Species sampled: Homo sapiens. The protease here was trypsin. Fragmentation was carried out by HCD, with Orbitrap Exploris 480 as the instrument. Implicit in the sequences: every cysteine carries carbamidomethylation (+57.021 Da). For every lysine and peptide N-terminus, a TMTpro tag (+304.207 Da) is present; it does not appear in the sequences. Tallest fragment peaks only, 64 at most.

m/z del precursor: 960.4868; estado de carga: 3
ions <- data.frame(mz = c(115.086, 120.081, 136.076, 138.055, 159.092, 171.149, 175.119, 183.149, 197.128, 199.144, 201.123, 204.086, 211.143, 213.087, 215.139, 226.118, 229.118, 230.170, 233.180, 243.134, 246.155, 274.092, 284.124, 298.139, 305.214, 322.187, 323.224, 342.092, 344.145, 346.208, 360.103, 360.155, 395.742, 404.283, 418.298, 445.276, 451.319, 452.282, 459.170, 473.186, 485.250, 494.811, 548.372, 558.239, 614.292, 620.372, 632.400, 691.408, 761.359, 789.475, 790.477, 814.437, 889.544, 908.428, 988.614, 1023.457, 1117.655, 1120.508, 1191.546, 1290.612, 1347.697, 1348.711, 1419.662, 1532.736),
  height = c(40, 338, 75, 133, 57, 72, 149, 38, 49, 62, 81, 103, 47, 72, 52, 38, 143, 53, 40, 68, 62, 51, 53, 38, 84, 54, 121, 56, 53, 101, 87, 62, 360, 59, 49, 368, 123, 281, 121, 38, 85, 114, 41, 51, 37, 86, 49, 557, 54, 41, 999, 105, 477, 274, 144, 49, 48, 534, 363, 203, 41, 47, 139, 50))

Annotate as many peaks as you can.
175.119 y1 +R, 322.187 y2 +F, 485.250 y3 +Y, 614.292 y4 +E, 761.359 y5 +F, 908.428 y6 +F, 1023.457 y7 +D, 1120.508 y8 +P, 1191.546 y9 +A, 1290.612 y10 +V, 1419.662 y11 +E, 1532.736 y12 +L, 452.282 b1 +F, 620.372 b3 +PA, 691.408 b4 +A, 790.477 b5 +V, 889.544 b6 +V, 988.614 b7 +V, 1117.655 b8 +E, 1347.697 b10 +DD, 171.149 internal VV-CO, 199.144 internal VV, 201.123 internal VE-CO, 213.087 internal PD, 215.139 internal LE-CO, 229.118 internal VE, 243.134 internal LE, 284.124 internal APD, 342.092 internal EDD-H2O, 344.145 internal VED, 360.103 internal EDD, 360.155 internal PDF, 459.170 internal VEDD, 473.186 internal EDDL, 120.081 immonium F, 136.076 immonium Y, 305.214 intact tag, 1348.711 b10 isotope

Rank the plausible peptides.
{"FPAAVVVEDDLEVAPDFFEYFR": 0.99}

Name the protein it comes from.
Alpha-1,3-mannosyl-glycoprotein 2-beta-N-acetylglucosaminyltransferase (MGAT1, P26572), residues 202 to 223.